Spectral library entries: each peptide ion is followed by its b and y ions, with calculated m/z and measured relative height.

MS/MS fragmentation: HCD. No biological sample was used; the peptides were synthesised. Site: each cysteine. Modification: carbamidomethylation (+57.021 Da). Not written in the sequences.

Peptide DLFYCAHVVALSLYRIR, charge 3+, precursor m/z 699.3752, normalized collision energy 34
175.119; 170 y1
229.118; 519 b2
288.203; 30 y2
376.187; 200 b3
496.306; 30 y8^2+
545.840; 130 y9^2+
595.374; 200 y10^2+
607.367; 20 y4
663.904; 380 y11^2+
699.422; 799 y12^2+
779.438; 969 y13^2+
807.484; 50 y6
860.969; 999 y14^2+
920.568; 60 y7
934.504; 569 y15^2+
991.605; 60 y8
1090.673; 100 y9
1189.742; 50 y10

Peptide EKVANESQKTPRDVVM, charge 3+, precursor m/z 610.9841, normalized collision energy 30
150.058; 460 y1
249.127; 80 y2
258.145; 60 b2
357.213; 150 b3
428.250; 10 b4
473.263; 40 y8^2+
537.292; 20 y9^2+
558.288; 40 b10^2+
580.808; 80 y10^2+
619.323; 20 y5
645.330; 40 y11^2+
671.336; 10 b6
684.865; 10 b12^2+
702.351; 190 y12^2+
716.376; 340 y6
737.870; 609 y13^2+
742.379; 50 b13^2+
758.368; 20 b7
787.404; 999 y14^2+
791.913; 130 b14^2+
817.424; 240 y7
841.447; 200 b15^2+
886.427; 20 b8
945.519; 80 y8
1073.577; 30 y9
1160.609; 20 y10

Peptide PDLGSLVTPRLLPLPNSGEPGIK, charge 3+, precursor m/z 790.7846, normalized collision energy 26
147.113; 34 y1
213.087; 758 b2
326.171; 379 b3
383.193; 138 b4
414.271; 379 y4
449.735; 310 y9^2+
470.225; 138 b5
554.803; 103 y11^2+
575.335; 103 b11^2+
583.309; 172 b6
631.877; 276 b12^2+
680.403; 103 b13^2+
682.377; 138 b7
687.367; 34 y7
736.945; 207 b14^2+
783.425; 69 b8
794.464; 276 y15^2+
801.410; 34 y8
844.988; 620 y16^2+
894.523; 964 y17^2+
898.463; 482 y9
951.065; 482 y18^2+
979.041; 138 b19^2+
994.581; 448 y19^2+
1023.091; 999 y20^2+
1079.633; 723 y21^2+
1108.600; 310 y11
1137.147; 413 y22^2+
1262.747; 103 b12
1472.884; 103 b14

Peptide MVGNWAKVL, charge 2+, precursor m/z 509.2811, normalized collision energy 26
132.102; 260 y1
231.116; 400 b2
231.170; 120 y2
288.138; 40 b3
359.265; 120 y3
394.200; 30 b7^2+
402.181; 50 b4
430.302; 130 y4
443.734; 80 b8^2+
588.260; 50 b5
616.382; 110 y5
659.297; 80 b6
730.425; 60 y6
787.446; 999 y7

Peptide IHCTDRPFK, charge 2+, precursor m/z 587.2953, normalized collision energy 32
147.113; 40 y1
251.150; 639 b2
391.234; 30 y3
411.181; 110 b3
462.224; 20 y7^2+
514.243; 20 b8^2+
530.753; 899 y8^2+
547.335; 90 y4
627.255; 30 b5
662.362; 30 y5
763.410; 220 y6
783.357; 30 b6
923.440; 999 y7
1060.499; 20 y8

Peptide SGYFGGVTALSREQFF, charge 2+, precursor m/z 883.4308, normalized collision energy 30
166.086; 190 y1
308.124; 280 b3
313.155; 240 y2
441.213; 20 y3
455.193; 70 b4
512.214; 40 b5
569.235; 60 b6
570.256; 50 y4
668.304; 100 b7
726.357; 160 y5
727.357; 110 b14^2+
769.352; 40 b8
800.891; 20 b15^2+
813.389; 509 y6
840.389; 30 b9
926.473; 430 y7
997.510; 450 y8
1098.558; 999 y9
1196.606; 40 b12
1197.626; 180 y10
1254.648; 290 y11
1311.669; 629 y12
1325.648; 30 b13
1453.707; 60 b14
1458.738; 40 y13

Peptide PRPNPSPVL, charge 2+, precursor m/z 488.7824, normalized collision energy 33
132.102; 154 y1
231.170; 61 y2
254.161; 230 b2
281.658; 123 b5^2+
325.174; 384 b6^2+
328.223; 338 y3
373.701; 415 b7^2+
423.235; 31 b8^2+
465.257; 415 b4
512.308; 31 y5
562.310; 31 b5
649.342; 999 b6
845.463; 200 b8

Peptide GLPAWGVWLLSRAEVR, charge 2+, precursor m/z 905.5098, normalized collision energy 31
175.119; 390 y1
268.166; 130 b3
274.187; 669 y2
339.203; 120 b4
474.267; 50 y4
525.282; 30 b5
565.327; 40 y9^2+
582.303; 30 b6
643.372; 80 y11^2+
681.372; 60 b7
717.400; 50 y6
736.412; 110 y12^2+
820.457; 999 y14^2+
980.535; 40 b9
1129.648; 140 y9
1285.738; 80 y11
1471.817; 50 y12
1536.832; 470 b14
1635.901; 160 b15

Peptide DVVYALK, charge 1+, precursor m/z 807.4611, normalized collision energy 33
147.113; 160 y1
215.103; 509 b2
260.197; 280 y2
314.171; 999 b3
331.234; 360 y3
477.234; 390 b4
494.297; 480 y4
548.271; 380 b5
593.366; 180 y5
661.356; 30 b6
692.434; 50 y6

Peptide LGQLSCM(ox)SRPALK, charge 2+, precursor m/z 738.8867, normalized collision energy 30
147.113; 240 y1
171.113; 70 b2
260.197; 110 y2
299.171; 999 b3
412.255; 110 b4
428.287; 390 y4
489.747; 20 y8^2+
499.287; 40 b5
533.263; 80 y9^2+
584.388; 80 y5
589.805; 210 y10^2+
609.292; 100 b11^2+
653.834; 260 y11^2+
665.834; 70 b12^2+
671.420; 150 y6
682.345; 420 y12^2+
818.455; 100 y7
978.486; 260 y8
1049.487; 230 b9
1065.518; 799 y9
1178.602; 270 y10
1217.577; 70 b11
1330.661; 110 b12

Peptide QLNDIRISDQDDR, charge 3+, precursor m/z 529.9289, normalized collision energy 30
175.119; 165 y1
242.150; 41 b2
267.119; 21 y4^2+
290.146; 433 y2
356.193; 10 b3
405.173; 62 y3
502.741; 237 y8^2+
533.231; 165 y4
559.283; 999 y9^2+
616.797; 237 y10^2+
648.258; 103 y5
673.818; 659 y11^2+
707.334; 31 b12^2+
730.360; 103 y12^2+
735.290; 124 y6
848.374; 41 y7